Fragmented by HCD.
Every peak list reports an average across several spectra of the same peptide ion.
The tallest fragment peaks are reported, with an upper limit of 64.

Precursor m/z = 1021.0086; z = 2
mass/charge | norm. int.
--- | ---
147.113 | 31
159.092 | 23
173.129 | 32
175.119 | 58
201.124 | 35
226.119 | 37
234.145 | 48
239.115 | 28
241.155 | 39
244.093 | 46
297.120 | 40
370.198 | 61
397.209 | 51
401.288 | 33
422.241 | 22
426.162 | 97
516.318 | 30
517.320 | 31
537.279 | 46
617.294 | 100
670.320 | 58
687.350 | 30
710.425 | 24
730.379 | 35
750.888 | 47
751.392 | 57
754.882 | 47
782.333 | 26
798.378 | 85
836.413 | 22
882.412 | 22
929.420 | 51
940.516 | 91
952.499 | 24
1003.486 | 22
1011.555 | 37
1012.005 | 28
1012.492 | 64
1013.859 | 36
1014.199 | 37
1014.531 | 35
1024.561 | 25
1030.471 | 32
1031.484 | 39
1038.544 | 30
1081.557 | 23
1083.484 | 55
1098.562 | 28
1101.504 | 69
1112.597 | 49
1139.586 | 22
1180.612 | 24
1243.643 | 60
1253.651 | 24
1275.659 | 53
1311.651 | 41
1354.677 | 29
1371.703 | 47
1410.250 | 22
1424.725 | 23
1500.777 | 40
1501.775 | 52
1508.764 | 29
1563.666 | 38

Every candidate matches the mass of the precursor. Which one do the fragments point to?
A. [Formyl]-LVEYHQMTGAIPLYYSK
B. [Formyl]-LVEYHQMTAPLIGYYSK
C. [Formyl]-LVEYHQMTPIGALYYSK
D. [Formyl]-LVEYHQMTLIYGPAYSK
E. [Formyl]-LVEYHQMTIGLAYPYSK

Choose B, [Formyl]-LVEYHQMTAPLIGYYSK. Compare the matched b and y ions: 16 for A, 22 for B, 16 for C, 16 for D and 16 for E.

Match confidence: very high, 99%
Annotated peaks:
* 617.294 = y5
* 940.516 = y8
* 798.378 = b6
* 1101.504 = b9
* 1012.492 = precursor-NH3++
* 370.198 = b3
* 1243.643 = y11
* 670.320 = b5
* 929.420 = b7
* 397.209 = y3
* 1112.597 = y10
* 234.145 = y2
* 754.882 = y13++
* 1371.703 = y12
* 1311.651 = b11
* 241.155 = b2
* 1031.484 = b8 isotope
* 1011.555 = y9
* 730.379 = y6
* 1030.471 = b8
* 147.113 = y1
* 1508.764 = y13
* 1354.677 = y12-NH3
* 1012.005 = precursor-H2O++
* 1424.725 = b12
* 836.413 = y14++